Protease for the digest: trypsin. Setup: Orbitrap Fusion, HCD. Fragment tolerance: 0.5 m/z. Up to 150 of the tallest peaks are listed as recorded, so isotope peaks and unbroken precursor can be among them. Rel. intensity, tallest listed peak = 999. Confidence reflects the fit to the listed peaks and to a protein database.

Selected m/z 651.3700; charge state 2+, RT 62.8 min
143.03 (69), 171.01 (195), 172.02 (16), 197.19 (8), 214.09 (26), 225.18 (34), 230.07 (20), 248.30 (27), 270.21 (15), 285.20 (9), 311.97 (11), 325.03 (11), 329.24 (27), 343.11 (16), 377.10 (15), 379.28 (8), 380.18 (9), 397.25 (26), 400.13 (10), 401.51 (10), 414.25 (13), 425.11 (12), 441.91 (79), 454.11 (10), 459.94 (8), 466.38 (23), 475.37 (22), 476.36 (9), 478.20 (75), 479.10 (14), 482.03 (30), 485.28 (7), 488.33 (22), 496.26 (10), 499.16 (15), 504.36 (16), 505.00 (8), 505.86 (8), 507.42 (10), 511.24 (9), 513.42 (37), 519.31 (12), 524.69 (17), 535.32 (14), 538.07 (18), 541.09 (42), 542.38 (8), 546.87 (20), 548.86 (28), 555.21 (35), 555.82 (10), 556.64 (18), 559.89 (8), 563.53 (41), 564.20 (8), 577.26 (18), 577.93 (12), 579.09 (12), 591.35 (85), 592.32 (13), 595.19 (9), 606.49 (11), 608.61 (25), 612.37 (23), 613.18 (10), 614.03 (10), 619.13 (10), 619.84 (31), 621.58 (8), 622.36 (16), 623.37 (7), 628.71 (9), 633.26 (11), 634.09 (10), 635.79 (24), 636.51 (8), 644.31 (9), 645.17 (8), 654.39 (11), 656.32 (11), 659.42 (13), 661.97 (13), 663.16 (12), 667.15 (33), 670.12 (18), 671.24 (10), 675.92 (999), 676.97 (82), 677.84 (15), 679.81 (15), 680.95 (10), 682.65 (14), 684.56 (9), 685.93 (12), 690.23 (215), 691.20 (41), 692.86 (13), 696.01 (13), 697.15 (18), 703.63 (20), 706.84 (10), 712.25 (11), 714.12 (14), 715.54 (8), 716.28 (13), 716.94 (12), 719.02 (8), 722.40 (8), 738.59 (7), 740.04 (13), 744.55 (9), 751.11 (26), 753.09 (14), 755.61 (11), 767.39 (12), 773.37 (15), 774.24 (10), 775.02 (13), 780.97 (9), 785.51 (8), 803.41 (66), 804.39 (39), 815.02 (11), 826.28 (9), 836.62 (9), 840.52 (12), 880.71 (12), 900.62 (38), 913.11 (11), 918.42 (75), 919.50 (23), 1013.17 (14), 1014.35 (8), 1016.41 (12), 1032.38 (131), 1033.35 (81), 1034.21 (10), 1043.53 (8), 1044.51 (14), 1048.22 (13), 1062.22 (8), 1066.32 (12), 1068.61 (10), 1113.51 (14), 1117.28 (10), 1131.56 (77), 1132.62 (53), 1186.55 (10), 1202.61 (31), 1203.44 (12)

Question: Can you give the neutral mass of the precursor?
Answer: By the relation M = (m/z − 1.00728) × 2, M is 1300.725 Da.

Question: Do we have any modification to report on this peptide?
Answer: No modification to report.

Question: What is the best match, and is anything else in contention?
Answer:
* VAVQEVISSLEK	high, 98%

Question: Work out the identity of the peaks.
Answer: 675.92 is y6; 171.01 is b2; 1032.38 is y9; 676.97 is y6 isotope; 1033.35 is y9 isotope; 1131.56 is y10; 143.03 is a2; 1132.62 is y10 isotope; 1202.61 is y11; 1203.44 is y11 isotope

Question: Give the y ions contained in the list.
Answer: y6, y9, y10 and y11.